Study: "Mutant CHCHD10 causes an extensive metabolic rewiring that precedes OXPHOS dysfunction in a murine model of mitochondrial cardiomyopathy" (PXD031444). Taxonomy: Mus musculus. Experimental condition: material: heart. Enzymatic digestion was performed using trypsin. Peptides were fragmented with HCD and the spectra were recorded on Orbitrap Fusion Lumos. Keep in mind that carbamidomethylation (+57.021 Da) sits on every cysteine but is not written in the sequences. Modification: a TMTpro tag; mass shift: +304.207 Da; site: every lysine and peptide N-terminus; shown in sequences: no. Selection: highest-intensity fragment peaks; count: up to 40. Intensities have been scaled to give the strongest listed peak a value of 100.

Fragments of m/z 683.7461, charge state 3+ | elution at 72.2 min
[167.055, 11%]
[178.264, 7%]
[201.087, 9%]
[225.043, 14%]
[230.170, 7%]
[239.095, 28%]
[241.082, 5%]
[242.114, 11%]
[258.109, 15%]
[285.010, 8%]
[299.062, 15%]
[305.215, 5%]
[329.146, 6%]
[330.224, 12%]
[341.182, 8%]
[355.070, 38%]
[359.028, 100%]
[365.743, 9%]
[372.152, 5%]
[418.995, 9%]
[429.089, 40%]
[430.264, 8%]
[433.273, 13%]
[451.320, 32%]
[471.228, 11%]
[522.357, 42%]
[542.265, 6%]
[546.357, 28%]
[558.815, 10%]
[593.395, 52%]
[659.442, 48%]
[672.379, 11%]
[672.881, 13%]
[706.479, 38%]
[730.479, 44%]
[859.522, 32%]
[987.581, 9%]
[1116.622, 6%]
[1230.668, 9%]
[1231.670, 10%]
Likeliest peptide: QLLAEQENIIAAK (confidence 99%)
Modified residues: only the fixed ones
Calculated monoisotopic mass: 2048.2127 Da
Share of listed intensity explained: 51%
Backbone bonds with an ion: 12 of 12
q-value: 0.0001
Source protein: Guanylate-binding protein 2 (Gbp2, Q9Z0E6)
Protein positions: 539-551
Neutral mass: 2048.216 Da
Residues the ladder does not order: none
Interpreted peaks: 451.320 y1, 522.357 y2, 593.395 y3, 706.479 y4, 433.273 b1, 546.357 b2, 659.442 b3, 730.479 b4, 859.522 b5, 987.581 b6, 1116.622 b7, 1230.668 b8, 201.087 internal AE, 258.109 internal EQ, 329.146 internal AEQ, 372.152 internal QEN, 305.215 tag ion, 1231.670 b8 iso1